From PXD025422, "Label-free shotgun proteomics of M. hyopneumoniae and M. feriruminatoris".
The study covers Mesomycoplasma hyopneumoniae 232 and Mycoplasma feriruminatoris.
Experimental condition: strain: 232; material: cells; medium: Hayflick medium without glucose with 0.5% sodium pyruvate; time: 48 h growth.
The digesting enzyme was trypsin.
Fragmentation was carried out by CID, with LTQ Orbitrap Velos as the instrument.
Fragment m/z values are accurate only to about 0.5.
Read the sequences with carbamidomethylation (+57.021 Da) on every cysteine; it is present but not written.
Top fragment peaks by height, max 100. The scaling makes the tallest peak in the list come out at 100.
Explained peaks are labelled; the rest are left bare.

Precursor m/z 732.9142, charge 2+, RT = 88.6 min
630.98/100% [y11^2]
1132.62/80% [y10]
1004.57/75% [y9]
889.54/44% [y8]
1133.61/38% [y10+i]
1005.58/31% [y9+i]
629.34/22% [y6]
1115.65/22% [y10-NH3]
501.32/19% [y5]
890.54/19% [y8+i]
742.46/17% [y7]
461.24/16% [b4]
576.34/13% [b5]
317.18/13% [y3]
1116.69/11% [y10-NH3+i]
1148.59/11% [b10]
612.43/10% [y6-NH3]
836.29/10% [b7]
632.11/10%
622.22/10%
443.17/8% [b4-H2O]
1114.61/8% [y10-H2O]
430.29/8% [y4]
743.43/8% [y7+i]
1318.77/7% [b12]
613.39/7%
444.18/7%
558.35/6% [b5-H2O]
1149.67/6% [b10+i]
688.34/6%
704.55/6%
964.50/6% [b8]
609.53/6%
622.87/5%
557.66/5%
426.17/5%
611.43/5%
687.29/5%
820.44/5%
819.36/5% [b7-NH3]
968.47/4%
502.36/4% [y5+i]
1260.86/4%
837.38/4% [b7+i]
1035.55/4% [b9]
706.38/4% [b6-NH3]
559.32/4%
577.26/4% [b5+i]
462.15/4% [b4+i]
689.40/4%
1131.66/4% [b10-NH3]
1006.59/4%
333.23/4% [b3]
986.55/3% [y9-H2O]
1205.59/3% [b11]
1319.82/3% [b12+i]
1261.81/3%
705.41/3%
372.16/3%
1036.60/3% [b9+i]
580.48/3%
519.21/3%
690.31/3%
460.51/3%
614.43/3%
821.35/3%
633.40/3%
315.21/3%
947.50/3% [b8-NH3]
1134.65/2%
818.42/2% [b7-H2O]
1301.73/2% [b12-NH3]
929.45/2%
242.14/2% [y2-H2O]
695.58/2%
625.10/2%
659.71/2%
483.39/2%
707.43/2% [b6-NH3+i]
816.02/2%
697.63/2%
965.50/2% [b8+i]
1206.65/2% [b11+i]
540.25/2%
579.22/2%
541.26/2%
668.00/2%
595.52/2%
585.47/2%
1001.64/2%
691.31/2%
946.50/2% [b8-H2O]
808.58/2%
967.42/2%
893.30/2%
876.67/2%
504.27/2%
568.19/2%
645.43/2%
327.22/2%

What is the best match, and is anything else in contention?
GFKQDFIQALGLK
Reliability: confident, 99%
Alternative assignments: none close